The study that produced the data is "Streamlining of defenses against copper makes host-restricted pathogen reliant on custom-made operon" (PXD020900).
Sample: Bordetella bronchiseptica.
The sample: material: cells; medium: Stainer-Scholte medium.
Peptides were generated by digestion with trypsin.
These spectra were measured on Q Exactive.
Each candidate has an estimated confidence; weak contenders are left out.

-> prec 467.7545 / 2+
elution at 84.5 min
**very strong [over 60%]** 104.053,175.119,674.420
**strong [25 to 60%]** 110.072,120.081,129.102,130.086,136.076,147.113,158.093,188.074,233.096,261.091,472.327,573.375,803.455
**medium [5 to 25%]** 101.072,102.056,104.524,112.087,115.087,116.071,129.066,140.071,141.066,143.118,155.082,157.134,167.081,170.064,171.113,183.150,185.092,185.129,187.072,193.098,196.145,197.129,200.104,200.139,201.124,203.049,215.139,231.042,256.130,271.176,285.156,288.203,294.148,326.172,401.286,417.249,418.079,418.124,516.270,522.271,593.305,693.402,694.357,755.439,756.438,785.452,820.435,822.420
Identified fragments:
y1: 175.119
y2: 288.203
y3: 401.286
y4: 472.327
y5: 573.375
y6: 674.420
y7: 803.455
b2: 261.091
y1-NH3: 158.093
y2-NH3: 271.176
y7-H2O: 785.452
a2: 233.096
internal AI-CO: 157.134
internal AI: 185.129
E immonium: 102.056
M immonium: 104.053
R-NH3 immonium: 112.087
Proposed peptide: METTAIIR
Confidence in the match: 99%
PTMs: none
Molecular formula: C39H71N11O13S
Calculated monoisotopic mass: 933.4954 Da
Mass error: -1.0 ppm
Intensity explained: 44%
Backbone bonds with an ion: 7 of 7
Source protein: Large ribosomal subunit protein uL22 (rplV, Q7WRC0)
Location: 1-8
Protein's organism: Bordetella bronchiseptica
Precursor neutral mass: 933.494 Da
Residues whose order the peaks leave open: none